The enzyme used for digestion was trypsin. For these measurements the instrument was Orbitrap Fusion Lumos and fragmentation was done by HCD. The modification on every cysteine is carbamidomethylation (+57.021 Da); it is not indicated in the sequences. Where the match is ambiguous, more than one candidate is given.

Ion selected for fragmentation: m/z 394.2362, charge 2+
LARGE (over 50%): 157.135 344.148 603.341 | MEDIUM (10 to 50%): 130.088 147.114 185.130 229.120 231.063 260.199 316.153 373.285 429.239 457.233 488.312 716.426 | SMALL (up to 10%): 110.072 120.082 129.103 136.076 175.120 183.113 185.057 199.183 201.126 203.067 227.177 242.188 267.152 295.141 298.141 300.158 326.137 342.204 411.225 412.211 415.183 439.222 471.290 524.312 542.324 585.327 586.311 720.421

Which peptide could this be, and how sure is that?
ALDDLIK, probability 99%

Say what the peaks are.
147.114 [y1] | 260.199 [y2] | 373.285 [y3] | 488.312 [y4] | 603.341 [y5] | 716.426 [y6] | 185.130 [b2] | 300.158 [b3] | 415.183 [b4] | 129.103 [y1-H2O] | 130.088 [y1-NH3] | 242.188 [y2-H2O] | 471.290 [y4-NH3] | 585.327 [y5-H2O] | 586.311 [y5-NH3] | 157.135 [a2] | 199.183 [internal-LI-CO] | 201.126 [internal-LD-CO] | 203.067 [internal-DD-CO] | 227.177 [internal-LI] | 229.120 [internal-LD] | 231.063 [internal-DD] | 342.204 [internal-DLI] | 344.148 [internal-LDD] | 457.233 [internal-LDDL]

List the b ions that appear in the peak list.
b2, b3 and b4.

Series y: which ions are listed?
y1, y2, y3, y4, y5 and y6.

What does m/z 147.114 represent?
The m/z 147.114 peak is y1, meaning the last residue (K), charge 1+.